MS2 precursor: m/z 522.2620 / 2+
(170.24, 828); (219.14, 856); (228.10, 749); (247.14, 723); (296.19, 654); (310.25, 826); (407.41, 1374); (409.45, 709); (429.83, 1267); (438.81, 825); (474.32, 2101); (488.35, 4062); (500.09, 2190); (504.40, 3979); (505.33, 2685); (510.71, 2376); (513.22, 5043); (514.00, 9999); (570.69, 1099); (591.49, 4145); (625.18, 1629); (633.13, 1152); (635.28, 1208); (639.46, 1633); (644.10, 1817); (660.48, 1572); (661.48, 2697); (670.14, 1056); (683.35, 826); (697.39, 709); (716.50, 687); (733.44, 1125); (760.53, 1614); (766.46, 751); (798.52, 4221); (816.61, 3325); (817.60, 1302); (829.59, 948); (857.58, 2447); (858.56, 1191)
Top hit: WPVSM[+15.9949]FEK[+4.0251] - 0.45
Precursor neutral mass: 1042.509 Da
Peaks accounted for:
m/z 661.48: y5
m/z 760.53: y6
m/z 857.58: y7
m/z 409.45: y3-H2O
m/z 513.22: precursor-H2O 2+
m/z 858.56: y7 isotope

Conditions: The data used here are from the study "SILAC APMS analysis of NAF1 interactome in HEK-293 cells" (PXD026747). Sample organism: Homo sapiens. The sample: strain: Flp-In T-REx 293; material: cells; time: 3 h induction. Proteins were digested with trypsin. Measured on LTQ Orbitrap Elite. Low-resolution MS/MS; allow 0.5 m/z on fragment masses.